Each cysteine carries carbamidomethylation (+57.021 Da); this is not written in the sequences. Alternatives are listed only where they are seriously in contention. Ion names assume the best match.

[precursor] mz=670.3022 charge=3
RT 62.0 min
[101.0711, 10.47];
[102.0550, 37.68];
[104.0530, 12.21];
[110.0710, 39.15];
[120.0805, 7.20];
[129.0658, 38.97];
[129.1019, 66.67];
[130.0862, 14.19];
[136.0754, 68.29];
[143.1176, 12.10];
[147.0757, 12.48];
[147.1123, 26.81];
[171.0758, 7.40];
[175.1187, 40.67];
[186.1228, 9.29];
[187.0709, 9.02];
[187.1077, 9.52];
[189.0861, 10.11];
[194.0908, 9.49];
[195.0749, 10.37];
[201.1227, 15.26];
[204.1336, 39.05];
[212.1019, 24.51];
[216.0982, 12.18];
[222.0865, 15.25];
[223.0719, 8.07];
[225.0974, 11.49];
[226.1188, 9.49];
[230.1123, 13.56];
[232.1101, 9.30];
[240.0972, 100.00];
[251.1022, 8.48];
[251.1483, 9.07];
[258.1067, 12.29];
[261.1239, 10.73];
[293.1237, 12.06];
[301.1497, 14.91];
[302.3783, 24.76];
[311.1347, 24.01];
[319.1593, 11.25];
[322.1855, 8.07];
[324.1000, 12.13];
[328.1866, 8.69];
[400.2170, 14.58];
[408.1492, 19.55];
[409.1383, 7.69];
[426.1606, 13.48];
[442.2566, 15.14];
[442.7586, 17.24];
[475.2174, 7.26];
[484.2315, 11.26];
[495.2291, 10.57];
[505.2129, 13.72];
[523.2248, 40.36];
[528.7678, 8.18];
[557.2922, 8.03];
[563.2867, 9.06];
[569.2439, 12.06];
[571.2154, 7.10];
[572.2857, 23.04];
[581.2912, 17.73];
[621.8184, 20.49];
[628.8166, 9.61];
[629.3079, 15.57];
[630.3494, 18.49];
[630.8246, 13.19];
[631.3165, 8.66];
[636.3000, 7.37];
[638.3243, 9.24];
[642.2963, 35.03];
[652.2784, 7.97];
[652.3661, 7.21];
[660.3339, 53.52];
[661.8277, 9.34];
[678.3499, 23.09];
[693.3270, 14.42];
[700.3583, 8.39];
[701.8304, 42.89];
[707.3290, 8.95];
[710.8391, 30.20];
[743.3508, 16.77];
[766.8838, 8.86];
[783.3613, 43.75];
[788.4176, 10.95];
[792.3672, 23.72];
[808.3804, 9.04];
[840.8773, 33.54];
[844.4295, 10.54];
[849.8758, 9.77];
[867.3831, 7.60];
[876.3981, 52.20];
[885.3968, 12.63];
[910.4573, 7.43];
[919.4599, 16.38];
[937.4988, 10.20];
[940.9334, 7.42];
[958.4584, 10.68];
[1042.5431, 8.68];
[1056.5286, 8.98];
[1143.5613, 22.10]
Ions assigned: none
Ranking: unassigned
Precursor neutral mass: 2007.885 Da

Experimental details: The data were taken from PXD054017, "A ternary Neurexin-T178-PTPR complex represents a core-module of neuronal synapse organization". Species in the dataset: Mus musculus and Rattus norvegicus. Brain or neuron membrane fractions solubilized in CL-91, affinity-purified, run briefly on SDS-PAGE, lanes cut in two sections, in-gel trypsin digest; nanoLC C18, acetic acid/acetonitrile gradient, Orbitrap Elite (CID top10) or Q Exactive HF-X (HCD top25), positive mode. Recorded for this sample: material: brain membrane fraction; treatment: none (input membranes); method: Q Exactive HF-X, HCD top25. Enzyme: trypsin. The spectra were recorded with HCD fragmentation.